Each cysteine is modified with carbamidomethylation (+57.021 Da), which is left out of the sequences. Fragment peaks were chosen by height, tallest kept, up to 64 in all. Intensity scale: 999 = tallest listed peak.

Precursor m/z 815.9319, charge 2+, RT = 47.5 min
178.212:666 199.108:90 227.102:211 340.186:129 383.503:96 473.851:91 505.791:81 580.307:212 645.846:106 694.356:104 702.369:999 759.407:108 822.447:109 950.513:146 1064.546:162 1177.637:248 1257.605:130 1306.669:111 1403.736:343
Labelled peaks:
* 580.307 = y5
* 822.447 = y6 +K(gg)
* 950.513 = y7 +Q
* 1064.546 = y8 +N
* 1177.637 = y9 +L
* 1306.669 = y10 +E
* 1403.736 = y11 +P
* 702.369 = y11++
* 199.108 = internal-PE-CO
* 227.102 = internal-PE
* 340.186 = internal-PEL
Top hit: INPELNQK(gg)GYNVK
Posterior probability: 98%
Next best: none
PTMs: a diglycine remnant of ubiquitin on K8
Mass error: +1.1 ppm
Share of listed intensity explained: 67%
Backbone bonds with an ion: 7 of 12
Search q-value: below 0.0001
Protein match: Dual specificity mitogen-activated protein kinase kinase 3 (MAP2K3, P46734)
Residues: 236-248
Organism: Homo sapiens
Order not shown by the fragments: I1-N2, G9-K13

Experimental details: Sampled organism(s): Homo sapiens. Conditions of this sample: strain: HEK293T; material: cells; genotype: mysterin RING finger mutant (H4014N) overexpression; extract: K-ε-GG ubiquitin remnant peptide enrichment. Protein digestion was performed with trypsin. These are HCD spectra acquired on Orbitrap Fusion Lumos.